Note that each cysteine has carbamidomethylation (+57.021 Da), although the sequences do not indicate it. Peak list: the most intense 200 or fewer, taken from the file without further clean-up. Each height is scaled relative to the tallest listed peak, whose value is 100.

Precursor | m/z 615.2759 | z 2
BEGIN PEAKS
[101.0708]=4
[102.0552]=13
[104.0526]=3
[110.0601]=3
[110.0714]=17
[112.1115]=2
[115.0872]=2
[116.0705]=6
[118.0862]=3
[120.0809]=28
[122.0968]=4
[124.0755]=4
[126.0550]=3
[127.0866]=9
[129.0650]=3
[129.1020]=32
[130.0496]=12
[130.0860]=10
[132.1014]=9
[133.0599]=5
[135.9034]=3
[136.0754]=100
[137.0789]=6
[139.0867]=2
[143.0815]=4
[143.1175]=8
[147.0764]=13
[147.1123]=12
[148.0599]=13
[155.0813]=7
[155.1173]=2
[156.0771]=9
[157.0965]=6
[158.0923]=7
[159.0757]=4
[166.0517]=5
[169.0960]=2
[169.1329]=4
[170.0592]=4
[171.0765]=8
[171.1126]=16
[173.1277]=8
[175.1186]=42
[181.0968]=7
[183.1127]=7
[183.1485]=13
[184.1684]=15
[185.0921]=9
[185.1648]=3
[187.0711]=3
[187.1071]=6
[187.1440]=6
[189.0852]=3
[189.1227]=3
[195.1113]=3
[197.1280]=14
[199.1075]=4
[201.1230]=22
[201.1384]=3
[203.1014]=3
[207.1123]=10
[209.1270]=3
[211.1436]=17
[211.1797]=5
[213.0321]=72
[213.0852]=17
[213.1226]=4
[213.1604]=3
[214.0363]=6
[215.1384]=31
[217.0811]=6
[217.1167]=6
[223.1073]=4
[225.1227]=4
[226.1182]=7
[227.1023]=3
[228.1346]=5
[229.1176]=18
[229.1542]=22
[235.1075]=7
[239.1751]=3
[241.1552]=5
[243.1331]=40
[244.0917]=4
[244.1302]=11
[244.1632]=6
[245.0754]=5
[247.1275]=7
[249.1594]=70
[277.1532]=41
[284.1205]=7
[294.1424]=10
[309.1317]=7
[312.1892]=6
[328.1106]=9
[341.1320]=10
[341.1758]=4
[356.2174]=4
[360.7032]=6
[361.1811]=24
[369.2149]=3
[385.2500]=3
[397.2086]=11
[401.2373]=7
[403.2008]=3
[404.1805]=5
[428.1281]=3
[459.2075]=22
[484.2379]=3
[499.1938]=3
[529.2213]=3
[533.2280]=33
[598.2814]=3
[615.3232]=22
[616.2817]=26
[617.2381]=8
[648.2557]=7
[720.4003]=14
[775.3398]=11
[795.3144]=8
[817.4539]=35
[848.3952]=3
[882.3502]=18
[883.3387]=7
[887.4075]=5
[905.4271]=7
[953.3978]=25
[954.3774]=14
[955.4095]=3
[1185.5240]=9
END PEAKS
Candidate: LYASFDGDADR, confident, 99%
Formula: C53H76N14O20; Monoisotopic mass: 1228.5360 Da; Explained intensity: 29%; Bonds covered: 7 of 10; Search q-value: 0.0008; Source protein: Phosphoacetylglucosamine mutase (DASC09_017460, A0AAV5QIB9); Observed mass: 1228.537 Da; Order not shown by the fragments: L1-Y2, G7-D8, A9-D10
Fragment assignments: 136.08 immonium Y, 249.16 a2+, 175.12 y1+, 277.15 b2+, 533.23 y5+, 120.08 immonium F, 953.40 y9+, 361.18 y3+, 882.35 y8+, 795.31 y7+, 648.26 y6+, 158.09 y1-NH3+, 137.08 immonium Y iso1, 244.09 internal GDA

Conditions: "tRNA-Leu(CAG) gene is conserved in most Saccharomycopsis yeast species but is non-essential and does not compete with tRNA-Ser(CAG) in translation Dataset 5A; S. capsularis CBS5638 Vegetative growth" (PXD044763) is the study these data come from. Sample species: Saccharomycopsis capsularis. Experimental condition: strain: CBS5638; material: cells; time: 3 days (vegetative growth); medium: YPD agar. Digestion: trypsin. Acquisition was done on Q Exactive. Charge deconvolution was applied to those fragments whose charge was readable.